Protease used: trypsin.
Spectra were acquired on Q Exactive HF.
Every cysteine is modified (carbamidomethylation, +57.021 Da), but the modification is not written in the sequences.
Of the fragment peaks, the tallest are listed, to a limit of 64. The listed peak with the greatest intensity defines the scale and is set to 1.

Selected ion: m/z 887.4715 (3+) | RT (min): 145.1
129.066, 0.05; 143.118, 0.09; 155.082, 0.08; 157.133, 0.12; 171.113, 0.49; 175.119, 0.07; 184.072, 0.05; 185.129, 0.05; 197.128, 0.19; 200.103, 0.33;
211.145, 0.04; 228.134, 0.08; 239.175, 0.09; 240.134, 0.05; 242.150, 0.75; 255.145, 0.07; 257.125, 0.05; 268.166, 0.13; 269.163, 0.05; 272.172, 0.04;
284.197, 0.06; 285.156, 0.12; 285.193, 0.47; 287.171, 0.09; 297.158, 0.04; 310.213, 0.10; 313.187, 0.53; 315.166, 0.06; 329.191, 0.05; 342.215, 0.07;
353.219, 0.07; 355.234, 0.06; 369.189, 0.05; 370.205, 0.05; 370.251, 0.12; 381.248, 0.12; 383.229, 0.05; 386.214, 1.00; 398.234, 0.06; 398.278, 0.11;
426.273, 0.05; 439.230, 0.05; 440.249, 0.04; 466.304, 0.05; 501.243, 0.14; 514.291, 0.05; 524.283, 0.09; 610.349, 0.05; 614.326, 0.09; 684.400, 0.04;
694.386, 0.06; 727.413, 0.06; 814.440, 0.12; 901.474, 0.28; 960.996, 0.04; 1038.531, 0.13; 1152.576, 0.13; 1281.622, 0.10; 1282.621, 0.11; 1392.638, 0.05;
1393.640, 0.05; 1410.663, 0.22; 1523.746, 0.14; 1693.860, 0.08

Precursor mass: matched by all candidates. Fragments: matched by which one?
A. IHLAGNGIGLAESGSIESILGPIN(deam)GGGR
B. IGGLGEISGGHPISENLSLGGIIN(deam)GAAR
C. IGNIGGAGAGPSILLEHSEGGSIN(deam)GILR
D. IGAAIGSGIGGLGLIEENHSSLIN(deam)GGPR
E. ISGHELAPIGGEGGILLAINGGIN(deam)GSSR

The peptide is IGAAIGSGIGGLGLIEENHSSLIN(deam)GGPR (D).

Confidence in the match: confident, 99%
Marked peaks: 129.066 internal-GA | 143.118 a2 | 155.082 internal-GP | 157.133 internal-AI-CO | 171.113 b2 | 175.119 y1 | 185.129 internal-AI | 200.103 internal-GAA | 228.134 internal-GIG | 242.150 b3 | 255.145 y2-NH3 | 272.172 y2 | 284.197 internal-LGL | 285.156 internal-GIGG | 285.193 a4 | 313.187 b4 | 315.166 internal-IGSG | 329.191 y3 | 369.189 y4-NH3 | 386.214 y4 | 398.278 a5 | 426.273 b5 | 501.243 y5 | 614.326 y6 | 727.413 y7 | 814.440 y8 | 901.474 y9 | 960.996 y19^2 | 1038.531 y10 | 1152.576 y11 | 1281.622 y12 | 1282.621 y12 M+1 | 1392.638 y13-H2O | 1393.640 y13-NH3 | 1410.663 y13 | 1523.746 y14 | 1693.860 y16